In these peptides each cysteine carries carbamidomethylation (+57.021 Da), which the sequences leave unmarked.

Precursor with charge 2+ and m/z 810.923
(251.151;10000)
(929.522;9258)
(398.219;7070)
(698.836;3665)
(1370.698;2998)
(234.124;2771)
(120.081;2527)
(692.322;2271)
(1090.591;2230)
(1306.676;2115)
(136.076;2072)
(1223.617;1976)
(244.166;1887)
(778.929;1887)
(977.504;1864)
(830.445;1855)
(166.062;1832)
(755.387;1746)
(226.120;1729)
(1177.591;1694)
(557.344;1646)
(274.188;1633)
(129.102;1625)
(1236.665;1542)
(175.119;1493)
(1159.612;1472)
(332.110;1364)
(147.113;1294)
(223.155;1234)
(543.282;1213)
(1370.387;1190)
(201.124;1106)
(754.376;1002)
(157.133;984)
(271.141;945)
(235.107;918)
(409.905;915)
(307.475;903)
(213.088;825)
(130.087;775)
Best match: LHFFM[Oxidation]PGFAPLTAR
Match probability: 90%
PTMs: oxidation on M5; Elemental formula: C78H113N19O17S; Calculated mass: 1619.8283 Da; Intensity explained: 47%; Bond coverage: 6 of 13; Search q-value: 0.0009; Order not shown by the fragments: F4-M5, P6-A9, P10-A13
Fragment annotation: b2 251.151 | y9 929.522 | b3 398.219 | y12 1370.698 | F immonium 120.081 | b5 692.322 | y11 1223.617 | y5 557.344 | y1 175.119 | a2 223.155 | y13^2 754.376

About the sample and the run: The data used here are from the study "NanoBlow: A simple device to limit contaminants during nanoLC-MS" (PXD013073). Biological source: Mus musculus. Experimental condition: material: brain tryptic digest; dose: 100 ng peptide injected. The digestion used trypsin. Mass spectrometer Q Exactive, fragmentation HCD.